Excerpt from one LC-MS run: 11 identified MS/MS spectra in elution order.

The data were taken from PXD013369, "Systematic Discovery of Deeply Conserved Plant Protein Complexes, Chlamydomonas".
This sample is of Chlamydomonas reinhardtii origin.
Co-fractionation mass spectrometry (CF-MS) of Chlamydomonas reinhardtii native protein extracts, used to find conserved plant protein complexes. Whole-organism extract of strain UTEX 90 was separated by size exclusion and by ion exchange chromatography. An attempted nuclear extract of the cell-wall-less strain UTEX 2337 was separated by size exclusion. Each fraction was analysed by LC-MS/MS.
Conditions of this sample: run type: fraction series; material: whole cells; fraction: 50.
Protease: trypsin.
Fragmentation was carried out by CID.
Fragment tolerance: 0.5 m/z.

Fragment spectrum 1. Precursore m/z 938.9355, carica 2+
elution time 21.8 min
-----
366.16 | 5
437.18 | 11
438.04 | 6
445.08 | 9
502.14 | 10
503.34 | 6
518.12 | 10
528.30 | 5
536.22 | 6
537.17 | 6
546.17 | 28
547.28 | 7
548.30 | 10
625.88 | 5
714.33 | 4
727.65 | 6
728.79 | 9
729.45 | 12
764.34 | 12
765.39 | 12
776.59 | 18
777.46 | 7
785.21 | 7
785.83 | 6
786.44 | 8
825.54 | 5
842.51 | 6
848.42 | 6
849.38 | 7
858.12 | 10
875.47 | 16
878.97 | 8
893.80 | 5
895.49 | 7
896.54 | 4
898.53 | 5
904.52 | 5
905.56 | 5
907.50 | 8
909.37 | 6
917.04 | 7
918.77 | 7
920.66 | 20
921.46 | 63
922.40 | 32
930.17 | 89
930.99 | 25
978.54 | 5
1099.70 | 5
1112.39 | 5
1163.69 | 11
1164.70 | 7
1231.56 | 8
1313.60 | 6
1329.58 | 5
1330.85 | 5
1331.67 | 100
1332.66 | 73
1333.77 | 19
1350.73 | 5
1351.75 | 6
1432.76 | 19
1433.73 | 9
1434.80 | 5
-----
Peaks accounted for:
548.30	y6
848.42	y10
1163.69	y13
1331.67	y15
1432.76	y16
895.49	y19^2
445.08	b4
546.17	b5
714.33	b7
1329.58	b14
1313.60	y15-H2O
776.59	y17-H2O^2
858.12	y18-H2O^2
528.30	b5-H2O
518.12	a5
930.17	parent-H2O^2
547.28	b5+i
1164.70	y13+i
1332.66	y15+i
1433.73	y16+i
Best hit: SGYHTPAGEEGGSVGGSSLK 90%

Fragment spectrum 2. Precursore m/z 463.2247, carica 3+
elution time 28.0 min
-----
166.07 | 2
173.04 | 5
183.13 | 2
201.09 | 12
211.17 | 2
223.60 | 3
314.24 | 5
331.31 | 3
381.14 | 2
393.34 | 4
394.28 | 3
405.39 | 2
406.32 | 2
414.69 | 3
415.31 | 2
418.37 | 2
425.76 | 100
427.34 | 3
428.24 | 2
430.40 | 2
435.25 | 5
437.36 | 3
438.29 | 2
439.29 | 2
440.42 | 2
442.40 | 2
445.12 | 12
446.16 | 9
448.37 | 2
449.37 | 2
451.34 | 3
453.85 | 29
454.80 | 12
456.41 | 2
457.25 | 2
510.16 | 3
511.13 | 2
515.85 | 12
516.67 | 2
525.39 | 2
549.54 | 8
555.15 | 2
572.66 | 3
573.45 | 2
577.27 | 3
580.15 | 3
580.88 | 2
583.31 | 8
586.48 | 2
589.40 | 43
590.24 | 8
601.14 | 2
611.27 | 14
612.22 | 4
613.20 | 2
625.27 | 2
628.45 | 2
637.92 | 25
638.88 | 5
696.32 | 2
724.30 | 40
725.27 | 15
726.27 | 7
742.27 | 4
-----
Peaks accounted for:
331.31	y2
515.85	y9^2
589.40	y10^2
637.92	y11^2
425.76	y11^3
314.24	y2-NH3
583.31	b6-H2O
183.13	a2
Best hit: LPFDGAPEDDRR 99%

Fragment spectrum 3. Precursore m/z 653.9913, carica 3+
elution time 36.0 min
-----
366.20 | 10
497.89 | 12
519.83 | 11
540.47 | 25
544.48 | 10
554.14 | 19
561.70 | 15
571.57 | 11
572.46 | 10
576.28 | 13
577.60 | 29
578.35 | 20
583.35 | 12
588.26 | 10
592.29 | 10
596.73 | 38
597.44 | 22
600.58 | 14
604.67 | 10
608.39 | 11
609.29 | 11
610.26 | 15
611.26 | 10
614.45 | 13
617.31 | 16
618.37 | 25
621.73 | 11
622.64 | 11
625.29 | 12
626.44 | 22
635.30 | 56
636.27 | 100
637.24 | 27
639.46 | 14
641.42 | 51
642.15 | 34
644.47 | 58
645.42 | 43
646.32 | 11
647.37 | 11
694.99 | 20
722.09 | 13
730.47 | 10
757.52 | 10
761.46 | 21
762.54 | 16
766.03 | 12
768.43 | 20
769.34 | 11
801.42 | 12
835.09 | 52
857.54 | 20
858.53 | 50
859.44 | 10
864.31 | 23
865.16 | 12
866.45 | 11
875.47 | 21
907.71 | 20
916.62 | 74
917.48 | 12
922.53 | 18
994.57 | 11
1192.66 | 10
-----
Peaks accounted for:
614.45	y5
875.47	y8
519.83	y9^2
1192.66	y11
596.73	y11^2
835.09	y15^2
916.62	y16^2
639.46	b5
768.43	b6
922.53	b8
600.58	b11^2
761.46	y6 or y14^2
801.42	b14^2 or y7-NH3
907.71	b16^2 or y16-H2O^2
769.34	b6+i
Best hit: KYFEAEPGYGGFVRPDK 99%

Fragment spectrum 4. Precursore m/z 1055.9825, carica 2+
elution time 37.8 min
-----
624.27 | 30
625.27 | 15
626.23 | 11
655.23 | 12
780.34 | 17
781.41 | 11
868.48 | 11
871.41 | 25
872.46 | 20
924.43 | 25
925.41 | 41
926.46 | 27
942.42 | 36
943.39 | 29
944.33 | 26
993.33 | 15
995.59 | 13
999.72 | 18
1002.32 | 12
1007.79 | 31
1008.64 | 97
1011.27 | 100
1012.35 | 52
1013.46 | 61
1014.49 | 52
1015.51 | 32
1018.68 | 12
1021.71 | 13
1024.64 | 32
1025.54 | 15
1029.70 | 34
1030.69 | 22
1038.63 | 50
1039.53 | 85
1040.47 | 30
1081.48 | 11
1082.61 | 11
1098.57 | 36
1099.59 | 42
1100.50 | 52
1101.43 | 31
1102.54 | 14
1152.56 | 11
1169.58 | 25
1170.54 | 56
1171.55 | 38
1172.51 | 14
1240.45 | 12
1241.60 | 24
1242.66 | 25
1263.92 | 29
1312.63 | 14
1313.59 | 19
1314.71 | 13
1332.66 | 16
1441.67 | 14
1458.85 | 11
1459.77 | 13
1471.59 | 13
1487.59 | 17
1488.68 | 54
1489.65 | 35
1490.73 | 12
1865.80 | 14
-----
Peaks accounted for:
624.27	y6
780.34	y8
1098.57	y12
1169.58	y13
1240.45	y14
871.41	b10
942.42	b11
1013.46	b12
1100.50	b13
1487.59	b18
1081.48	y12-NH3
1152.56	y13-NH3
1313.59	b16-H2O
924.43	y10 or b11-H2O
625.27	y6+i
781.41	y8+i
1101.43	b13+i
1314.71	b16-H2O+i
Best hit: AADAAEAAEAAASSGSGVSM(+15.99)AATK 90%

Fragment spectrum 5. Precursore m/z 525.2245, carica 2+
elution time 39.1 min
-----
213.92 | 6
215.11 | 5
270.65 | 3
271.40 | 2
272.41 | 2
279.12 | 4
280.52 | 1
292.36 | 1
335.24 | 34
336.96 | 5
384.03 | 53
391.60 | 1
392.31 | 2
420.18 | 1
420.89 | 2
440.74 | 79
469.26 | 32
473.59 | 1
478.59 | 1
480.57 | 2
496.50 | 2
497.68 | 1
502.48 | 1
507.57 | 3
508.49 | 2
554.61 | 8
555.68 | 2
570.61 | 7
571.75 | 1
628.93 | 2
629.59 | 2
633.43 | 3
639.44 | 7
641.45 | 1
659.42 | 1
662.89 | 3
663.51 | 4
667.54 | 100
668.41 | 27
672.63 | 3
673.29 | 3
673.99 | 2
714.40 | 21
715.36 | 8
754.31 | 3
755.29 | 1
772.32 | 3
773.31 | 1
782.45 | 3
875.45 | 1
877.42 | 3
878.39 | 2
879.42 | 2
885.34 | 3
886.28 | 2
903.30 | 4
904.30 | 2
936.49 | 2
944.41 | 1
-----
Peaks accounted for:
714.40	y5
877.42	y6
772.32	b6
903.30	b7
754.31	b6-H2O
885.34	b7-H2O
715.36	y5+i
755.29	b6-H2O+i
773.31	b6+i
878.39	y6+i
886.28	b7-H2O+i
904.30	b7+i
Best hit: DGYC(+57.02)YLMK 90%

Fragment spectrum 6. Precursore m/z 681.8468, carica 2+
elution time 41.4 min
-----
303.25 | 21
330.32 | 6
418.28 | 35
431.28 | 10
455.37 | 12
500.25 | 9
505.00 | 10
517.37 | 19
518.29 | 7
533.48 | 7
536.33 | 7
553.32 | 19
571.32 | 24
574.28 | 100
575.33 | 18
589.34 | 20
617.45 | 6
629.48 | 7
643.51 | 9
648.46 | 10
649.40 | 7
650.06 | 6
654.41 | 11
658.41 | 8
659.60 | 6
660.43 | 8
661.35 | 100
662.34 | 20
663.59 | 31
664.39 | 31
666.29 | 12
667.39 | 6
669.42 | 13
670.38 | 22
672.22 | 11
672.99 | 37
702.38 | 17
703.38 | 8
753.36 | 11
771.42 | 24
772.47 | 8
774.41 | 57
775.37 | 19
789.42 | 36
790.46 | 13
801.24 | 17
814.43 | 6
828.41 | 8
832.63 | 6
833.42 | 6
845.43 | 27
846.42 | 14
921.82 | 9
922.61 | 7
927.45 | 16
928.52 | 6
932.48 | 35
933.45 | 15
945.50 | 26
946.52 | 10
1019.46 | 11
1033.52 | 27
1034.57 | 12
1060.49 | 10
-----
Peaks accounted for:
303.25	y2
418.28	y3
517.37	y4
574.28	y5
661.35	y6
774.41	y7
845.43	y8
932.48	y9
1033.52	y10
330.32	b3
431.28	b4
518.29	b5
589.34	b6
702.38	b7
789.42	b8
945.50	b10
1060.49	b11
629.48	y12-H2O^2
571.32	b6-H2O
771.42	b8-H2O
927.45	b10-H2O
500.25	b5-H2O or y4-NH3
672.99	parent-H2O^2
575.33	y5+i
662.34	y6+i
703.38	b7+i
772.47	b8-H2O+i
775.37	y7+i
790.46	b8+i
933.45	y9+i
946.52	b10+i
1034.57	y10+i
Best hit: SELTSALSGVDQR 99%

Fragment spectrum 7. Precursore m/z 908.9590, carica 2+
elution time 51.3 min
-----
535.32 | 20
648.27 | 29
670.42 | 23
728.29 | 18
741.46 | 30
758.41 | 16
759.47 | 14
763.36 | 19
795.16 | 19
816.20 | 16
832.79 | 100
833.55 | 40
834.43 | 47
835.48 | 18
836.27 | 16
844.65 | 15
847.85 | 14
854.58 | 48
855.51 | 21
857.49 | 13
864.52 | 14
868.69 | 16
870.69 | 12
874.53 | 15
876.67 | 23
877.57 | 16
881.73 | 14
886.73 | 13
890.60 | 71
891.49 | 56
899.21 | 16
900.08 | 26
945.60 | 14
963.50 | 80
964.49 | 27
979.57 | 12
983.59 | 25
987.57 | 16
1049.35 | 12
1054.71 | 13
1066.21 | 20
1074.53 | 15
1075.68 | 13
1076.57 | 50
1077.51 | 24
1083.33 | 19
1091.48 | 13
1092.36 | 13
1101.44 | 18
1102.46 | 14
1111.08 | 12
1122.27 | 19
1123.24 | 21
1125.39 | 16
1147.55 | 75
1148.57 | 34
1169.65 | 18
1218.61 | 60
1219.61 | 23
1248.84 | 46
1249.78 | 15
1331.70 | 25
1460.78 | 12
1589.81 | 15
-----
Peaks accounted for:
648.27	y5
763.36	y6
834.43	y7
963.50	y8
1076.57	y9
1147.55	y10
1218.61	y11
1331.70	y12
1460.78	y13
1589.81	y14
670.42	b6
741.46	b7
854.58	b8
983.59	b9
1054.71	b10
1169.65	b11
900.08	parent-H2O^2
835.48	y7+i
855.51	b8+i
964.49	y8+i
1077.51	y9+i
1148.57	y10+i
1219.61	y11+i
Best hit: KVEELAAIEADVENMR 99%

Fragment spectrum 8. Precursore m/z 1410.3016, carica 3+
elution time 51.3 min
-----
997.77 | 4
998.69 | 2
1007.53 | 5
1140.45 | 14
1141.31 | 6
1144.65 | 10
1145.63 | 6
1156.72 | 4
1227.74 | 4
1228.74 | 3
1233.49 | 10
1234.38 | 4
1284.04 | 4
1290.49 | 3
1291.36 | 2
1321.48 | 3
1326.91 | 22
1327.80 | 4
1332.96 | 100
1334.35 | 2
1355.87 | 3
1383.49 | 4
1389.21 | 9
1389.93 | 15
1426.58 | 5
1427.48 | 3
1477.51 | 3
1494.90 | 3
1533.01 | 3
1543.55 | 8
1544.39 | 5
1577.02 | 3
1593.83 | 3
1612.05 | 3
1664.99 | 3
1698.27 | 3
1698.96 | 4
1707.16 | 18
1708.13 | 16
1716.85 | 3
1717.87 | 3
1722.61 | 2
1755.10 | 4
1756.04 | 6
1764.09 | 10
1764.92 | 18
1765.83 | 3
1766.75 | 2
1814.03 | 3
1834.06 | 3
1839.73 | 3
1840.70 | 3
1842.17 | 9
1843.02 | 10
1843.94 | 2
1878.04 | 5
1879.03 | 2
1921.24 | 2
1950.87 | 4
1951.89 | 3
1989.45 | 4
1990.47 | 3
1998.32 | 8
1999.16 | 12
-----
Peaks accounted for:
1007.53	y8
1144.65	y9
1140.45	y19^2
1233.49	y21^2
1577.02	y27^2
1707.16	y29^2
1764.09	y30^2
1842.17	y32^2
1921.24	y34^2
1998.32	y36^2
1764.92	b17
1950.87	b19
1543.55	b29^2
1612.05	b30^2
1145.63	y9+i
1765.83	b17+i
1951.89	b19+i
Best hit: SM(+15.99)PGSAGVNPYAQMIEDADGLDKVEHLQDHPNEDLYEK 90%

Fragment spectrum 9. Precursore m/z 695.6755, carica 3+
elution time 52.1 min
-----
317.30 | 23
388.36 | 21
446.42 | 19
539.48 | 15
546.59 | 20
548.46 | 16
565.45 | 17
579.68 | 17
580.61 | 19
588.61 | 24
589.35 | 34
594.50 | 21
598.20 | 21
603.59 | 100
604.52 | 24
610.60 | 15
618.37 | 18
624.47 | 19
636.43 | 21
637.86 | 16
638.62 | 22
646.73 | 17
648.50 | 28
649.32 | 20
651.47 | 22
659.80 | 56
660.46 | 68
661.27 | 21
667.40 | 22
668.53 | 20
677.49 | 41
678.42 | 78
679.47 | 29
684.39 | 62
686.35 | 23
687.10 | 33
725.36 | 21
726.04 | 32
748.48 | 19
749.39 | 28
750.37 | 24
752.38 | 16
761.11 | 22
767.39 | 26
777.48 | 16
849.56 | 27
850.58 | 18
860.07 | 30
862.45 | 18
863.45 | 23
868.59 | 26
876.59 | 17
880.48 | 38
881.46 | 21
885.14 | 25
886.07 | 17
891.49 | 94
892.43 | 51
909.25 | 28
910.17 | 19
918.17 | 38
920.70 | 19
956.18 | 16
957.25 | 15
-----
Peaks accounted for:
317.30	y3
388.36	y4
648.50	y6
777.48	y7
891.49	y8
546.59	y10^2
603.59	y11^2
659.80	y12^2
725.36	y13^2
761.11	y14^2
868.59	y16^2
918.17	y17^2
565.45	b5
636.43	b6
767.39	b7
880.48	b8
548.46	b10^2
849.56	b15^2
885.14	b16^2
920.70	b17^2
956.18	b18^2
618.37	b6-H2O
749.39	b7-H2O
862.45	b8-H2O
863.45	b8-NH3
881.46	b8+i
892.43	y8+i
Best hit: SYVNTAMINTVNEM(+15.99)LAAAR 99%

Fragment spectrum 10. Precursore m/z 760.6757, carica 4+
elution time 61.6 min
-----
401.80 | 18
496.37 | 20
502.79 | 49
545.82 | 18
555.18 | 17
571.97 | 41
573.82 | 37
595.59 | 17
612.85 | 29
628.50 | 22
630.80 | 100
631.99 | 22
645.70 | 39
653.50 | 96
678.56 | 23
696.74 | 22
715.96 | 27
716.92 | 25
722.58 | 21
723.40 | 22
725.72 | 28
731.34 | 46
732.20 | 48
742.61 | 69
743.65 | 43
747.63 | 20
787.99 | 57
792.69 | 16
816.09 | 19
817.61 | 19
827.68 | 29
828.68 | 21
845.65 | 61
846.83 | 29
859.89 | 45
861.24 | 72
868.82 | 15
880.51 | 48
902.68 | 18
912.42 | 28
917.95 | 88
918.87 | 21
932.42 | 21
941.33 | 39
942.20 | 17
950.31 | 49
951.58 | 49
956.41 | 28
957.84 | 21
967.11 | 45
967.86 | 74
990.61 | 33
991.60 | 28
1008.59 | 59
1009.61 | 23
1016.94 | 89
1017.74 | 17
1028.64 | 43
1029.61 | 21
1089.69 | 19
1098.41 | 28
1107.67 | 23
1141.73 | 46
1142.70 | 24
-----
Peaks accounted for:
845.65	y8
1008.59	y9
1107.67	y10
868.82	y16^2
950.31	y17^2
747.63	b7
1028.64	b10
1141.73	b11
696.74	b13^2
861.24	b16^2
917.95	b17^2
967.11	b18^2
1016.94	b19^2
1098.41	b20^2
731.34	y7 or b14-H2O^2
846.83	y8+i
1009.61	y9+i
1029.61	b10+i
1142.70	b11+i
Best hit: VAFATEKPALIYSSIELVVYNTGATLIR 99%

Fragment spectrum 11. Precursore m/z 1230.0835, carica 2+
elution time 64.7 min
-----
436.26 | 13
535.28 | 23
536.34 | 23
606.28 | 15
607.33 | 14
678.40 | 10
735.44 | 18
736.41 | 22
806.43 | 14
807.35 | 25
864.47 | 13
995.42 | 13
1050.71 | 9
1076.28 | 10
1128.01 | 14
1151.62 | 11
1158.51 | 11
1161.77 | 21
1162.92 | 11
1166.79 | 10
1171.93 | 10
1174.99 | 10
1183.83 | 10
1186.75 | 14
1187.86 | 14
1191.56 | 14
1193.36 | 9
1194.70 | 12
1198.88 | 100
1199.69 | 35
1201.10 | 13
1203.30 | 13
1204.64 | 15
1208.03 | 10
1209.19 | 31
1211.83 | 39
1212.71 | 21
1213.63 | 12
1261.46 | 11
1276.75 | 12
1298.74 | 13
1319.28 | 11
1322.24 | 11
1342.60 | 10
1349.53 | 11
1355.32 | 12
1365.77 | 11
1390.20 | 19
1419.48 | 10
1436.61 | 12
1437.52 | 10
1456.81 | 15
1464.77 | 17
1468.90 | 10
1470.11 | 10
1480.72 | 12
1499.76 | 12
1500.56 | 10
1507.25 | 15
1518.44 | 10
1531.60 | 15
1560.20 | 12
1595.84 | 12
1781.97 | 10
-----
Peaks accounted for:
678.40	y6
864.47	y7
995.42	y8
1151.62	y10
1480.72	y13
536.34	b5
1050.71	b11
1365.77	b14
1464.77	b15
1595.84	b16
1781.97	b17
Best hit: (-17.03)-QLVLVEGADAAEEGVMWEMSVGR 90%